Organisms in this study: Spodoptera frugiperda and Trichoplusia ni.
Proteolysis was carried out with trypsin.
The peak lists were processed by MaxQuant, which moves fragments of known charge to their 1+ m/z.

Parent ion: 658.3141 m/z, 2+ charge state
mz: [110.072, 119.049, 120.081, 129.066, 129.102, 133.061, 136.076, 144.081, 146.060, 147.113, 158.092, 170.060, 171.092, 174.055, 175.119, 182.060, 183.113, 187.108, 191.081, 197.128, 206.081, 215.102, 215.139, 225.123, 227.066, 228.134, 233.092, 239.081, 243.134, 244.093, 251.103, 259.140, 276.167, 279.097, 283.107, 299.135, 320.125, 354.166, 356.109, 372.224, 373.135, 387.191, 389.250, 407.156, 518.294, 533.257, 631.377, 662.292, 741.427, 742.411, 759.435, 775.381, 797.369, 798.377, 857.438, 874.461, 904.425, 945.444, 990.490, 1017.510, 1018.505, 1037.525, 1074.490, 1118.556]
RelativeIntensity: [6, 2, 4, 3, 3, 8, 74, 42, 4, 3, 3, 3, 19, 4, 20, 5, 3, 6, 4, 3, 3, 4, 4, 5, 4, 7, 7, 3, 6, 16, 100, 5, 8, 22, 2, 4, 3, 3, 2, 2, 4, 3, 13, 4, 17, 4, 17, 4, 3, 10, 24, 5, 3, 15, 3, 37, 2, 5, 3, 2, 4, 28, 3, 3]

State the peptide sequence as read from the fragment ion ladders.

Precursor m/z = 658.3141, charge = 2+, neutral mass = 1314.614 Da.

y-ion ladder, read starting at the C-terminus, from H2O plus a proton (19.018):
y1 175.119: +156.101 = R
y2 276.167: +101.048 = T
y3 389.250: +113.083 = L/I
y4 518.294: +129.044 = E
y5 631.377: +113.083 = L/I
y6 759.435: +128.058 = Q
y7 874.461: +115.026 = D
y8 1037.525: +163.064 = Y
MH+ minus the last y ion: 278.10 = a mass that would fit D + Y, or F + M

These singly charged ions give only part of the sequence: <278.10>YDQLELTR. L = Leu or Ile.

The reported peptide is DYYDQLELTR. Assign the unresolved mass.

278.10: DY, 278.090 by calculation
Calculated mass 1314.609 Da; observed 1314.614 Da.

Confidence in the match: 0.99
Identified fragments: imm(Y) at 136.076, y1-NH3 at 158.092, y1 at 175.119, LT-H2O internal at 197.128, LT internal at 215.139, LE-H2O internal at 225.123, LE internal at 243.134, DQ internal at 244.093, a2 at 251.103, y2-NH3 at 259.140, y2 at 276.167, b2 at 279.097, y3-NH3 at 372.224, y3 at 389.250, YDQ internal at 407.156, y4 at 518.294, y5 at 631.377, y6-H2O at 741.427, y6-NH3 at 742.411, y6 at 759.435, y7-NH3 at 857.438, y7 at 874.461, y8 at 1037.525